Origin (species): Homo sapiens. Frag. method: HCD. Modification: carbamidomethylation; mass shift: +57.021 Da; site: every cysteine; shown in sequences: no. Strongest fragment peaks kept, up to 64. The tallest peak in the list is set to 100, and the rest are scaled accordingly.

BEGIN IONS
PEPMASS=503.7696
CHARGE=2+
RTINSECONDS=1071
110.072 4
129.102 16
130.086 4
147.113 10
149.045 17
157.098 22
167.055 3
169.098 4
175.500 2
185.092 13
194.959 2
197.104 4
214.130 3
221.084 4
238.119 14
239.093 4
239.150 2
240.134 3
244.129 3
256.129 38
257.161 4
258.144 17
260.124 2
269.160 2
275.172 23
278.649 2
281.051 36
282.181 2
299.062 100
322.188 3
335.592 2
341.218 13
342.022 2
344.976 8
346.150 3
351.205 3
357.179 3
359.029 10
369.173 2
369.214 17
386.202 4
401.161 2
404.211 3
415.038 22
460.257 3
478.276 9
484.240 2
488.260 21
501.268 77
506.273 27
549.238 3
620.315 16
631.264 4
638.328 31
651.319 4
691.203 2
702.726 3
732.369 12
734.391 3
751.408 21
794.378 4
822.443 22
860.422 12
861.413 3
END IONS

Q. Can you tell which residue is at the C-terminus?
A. Lysine [K].

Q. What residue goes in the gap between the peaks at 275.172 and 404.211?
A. The spacing comes out at 129.039. That corresponds to glutamate (E), residue mass 129.043.

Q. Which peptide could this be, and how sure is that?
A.
1. SPALHPEQK (99%)

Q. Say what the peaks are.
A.
* 110.072 = Imm-H
* 129.102 = y1-H2O
* 130.086 = y1-NH3
* 147.113 = y1
* 157.098 = a2
* 169.098 = PA internal
* 185.092 = b2
* 238.119 = b3-H2O
* 256.129 = b3
* 257.161 = y2-H2O
* 258.144 = y2-NH3
* 275.172 = y2
* 282.181 = PAL internal
* 322.188 = ALH internal
* 341.218 = a4
* 351.205 = b4-H2O
* 369.214 = b4
* 386.202 = y3-H2O
* 404.211 = y3
* 460.257 = y8++
* 478.276 = a5
* 484.240 = y4-NH3
* 488.260 = b5-H2O
* 501.268 = y4
* 506.273 = b5
* 620.315 = y5-H2O
* 638.328 = y5
* 732.369 = b7
* 734.391 = y6-NH3
* 751.408 = y6
* 822.443 = y7
* 860.422 = b8

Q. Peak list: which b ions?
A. b2, b3, b4, b5, b7 and b8.

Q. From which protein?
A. Activating signal cointegrator 1 complex subunit 2 (ASCC2, Q9H1I8), residues 24 to 32.